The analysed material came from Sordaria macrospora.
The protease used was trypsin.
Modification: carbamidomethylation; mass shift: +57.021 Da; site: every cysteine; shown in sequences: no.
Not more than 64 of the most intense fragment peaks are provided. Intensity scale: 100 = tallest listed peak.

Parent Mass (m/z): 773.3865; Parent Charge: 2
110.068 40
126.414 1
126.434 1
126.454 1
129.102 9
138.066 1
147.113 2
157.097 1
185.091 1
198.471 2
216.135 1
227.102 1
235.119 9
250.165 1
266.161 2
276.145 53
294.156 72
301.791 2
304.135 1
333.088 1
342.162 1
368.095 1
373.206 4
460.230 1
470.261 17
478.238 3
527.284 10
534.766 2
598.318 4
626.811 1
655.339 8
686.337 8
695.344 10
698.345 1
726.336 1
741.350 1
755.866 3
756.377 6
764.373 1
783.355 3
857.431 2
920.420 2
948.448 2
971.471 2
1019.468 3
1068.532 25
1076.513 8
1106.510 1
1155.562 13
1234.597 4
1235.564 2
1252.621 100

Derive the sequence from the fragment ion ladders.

The precursor ion at m/z 773.3865 carries charge 2+, so its neutral mass is 1544.758 Da.

y ions in order from the C-terminus, measured from water plus a proton (19.018):
y1 147.113: +128.095 = K
y3 373.206: +226.093 = a gap (could be E + P, in either order)
y4 470.261: +97.055 = P
y5 527.284: +57.023 = G
y6 598.318: +71.034 = A
y7 655.339: +57.021 = G
y8 756.377: +101.038 = T
y9 857.431: +101.054 = T
y10 971.471: +114.040 = N
y11 1068.532: +97.061 = P
y12 1155.562: +87.030 = S
y13 1252.621: +97.059 = P
End of the y ladder to MH+: 293.14 = a gap (could be H + R, in either order)

b ions in order from the N-terminus, measured from a proton (1.007):
b 157.097: +156.090 = a gap (could be R, or G + V, in either order)
b 294.156: +137.059 = H
b 478.238: +184.082 = a gap (could be P + S, in either order)
b 948.448: +470.210 = residues left unassigned
b 1076.513: +128.065 = a gap (could be Q, or A + G, in either order)

What the steps support is [156.090]HPSPNTTGAGP[226.093]K; they leave the rest open.

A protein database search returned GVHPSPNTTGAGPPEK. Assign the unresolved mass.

GV weighs 156.090, for the gap of 156.090.
PE weighs 226.095, for the gap of 226.093.
Whole peptide: calculated 1544.758 Da, measured 1544.758.

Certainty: secure
Marked peaks:
129.102,a(2)
147.113,y(1)
157.097,b(2)
185.091,PS internal
227.102,PE internal
235.119,HP internal
266.161,a(3)
276.145,b(3)-H2O
294.156,b(3)
373.206,y(3)
460.230,b(5)-H2O
470.261,y(4)
478.238,b(5)
527.284,y(5)
534.766,y(11)²⁺
598.318,y(6)
626.811,y(13)²⁺
655.339,y(7)
686.337,y(14)-H2O²⁺
695.344,y(14)²⁺
756.377,y(8)
764.373,prec-H2O²⁺
857.431,y(9)
948.448,b(10)
971.471,y(10)
1068.532,y(11)
1076.513,b(12)
1155.562,y(12)
1234.597,y(13)-H2O
1252.621,y(13)